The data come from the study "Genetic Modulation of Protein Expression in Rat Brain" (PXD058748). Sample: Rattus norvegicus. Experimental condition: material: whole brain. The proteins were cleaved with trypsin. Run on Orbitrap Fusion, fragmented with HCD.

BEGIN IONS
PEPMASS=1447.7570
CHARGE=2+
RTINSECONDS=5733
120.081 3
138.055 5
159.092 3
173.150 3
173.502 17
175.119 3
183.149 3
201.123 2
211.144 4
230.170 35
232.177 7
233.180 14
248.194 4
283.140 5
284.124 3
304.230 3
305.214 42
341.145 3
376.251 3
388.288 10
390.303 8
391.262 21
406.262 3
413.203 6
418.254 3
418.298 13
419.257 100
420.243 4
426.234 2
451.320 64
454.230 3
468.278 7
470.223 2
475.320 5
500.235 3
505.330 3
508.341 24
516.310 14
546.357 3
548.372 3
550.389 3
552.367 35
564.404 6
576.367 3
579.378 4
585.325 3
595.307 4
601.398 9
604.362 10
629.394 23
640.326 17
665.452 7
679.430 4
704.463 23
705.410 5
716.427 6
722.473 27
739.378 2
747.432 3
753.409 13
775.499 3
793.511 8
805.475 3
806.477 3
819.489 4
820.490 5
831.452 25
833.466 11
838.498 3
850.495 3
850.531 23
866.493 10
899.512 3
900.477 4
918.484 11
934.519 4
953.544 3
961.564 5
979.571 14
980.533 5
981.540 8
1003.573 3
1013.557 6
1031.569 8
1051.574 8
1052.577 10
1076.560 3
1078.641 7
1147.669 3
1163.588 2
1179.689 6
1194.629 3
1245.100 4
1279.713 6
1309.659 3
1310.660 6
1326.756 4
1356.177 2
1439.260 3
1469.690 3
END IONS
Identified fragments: {"y1": 451.320, "y2": 552.367, "y3": 665.452, "y4": 722.473, "y5": 793.511, "y6": 850.531, "y7": 979.571, "y8": 1078.641, "y9": 1179.689, "y10": 1326.756, "b1": 419.257, "b2": 516.310, "b3": 629.394, "b4": 716.427, "b5": 831.452, "b6": 918.484, "b7": 1031.569, "b8": 1194.629, "b9": 1309.659, "b10": 1469.690, "y4-H2O": 704.463, "y5-H2O": 775.499, "y7-H2O": 961.564, "b6-H2O": 900.477, "b7-H2O": 1013.557, "a1": 391.262, "a3": 601.398, "a7": 1003.573, "internal PL-CO": 183.149, "internal LS": 201.123, "internal PL": 211.144, "internal PLSD": 413.203, "internal PLSDS": 500.235, "immonium F": 120.081, "intact tag": 305.214}
Proposed peptides:
* [+304.2071]-NPLSDSLYDC[+57.0215]VFTVEGAGLTK[+304.2071]	0.99
Mods: a TMTpro tag on the N-terminus, carbamidomethylation on C10 and a TMTpro tag on K21 | Chemical formula: C116[13C]14H206N26[15N]4O41S | Monoisotopic mass: 2893.5029 Da | Mass error: -1.2 ppm | Matched intensity: 57% | Bonds covered: 20 of 20 | Source protein: Protein-glutamine gamma-glutamyltransferase 2 (Tgm2, Q9WVJ6) | Location: 610-630 | Organism: Rattus norvegicus | Precursor neutral mass: 2893.499 Da | Order not fixed by the main ion series: none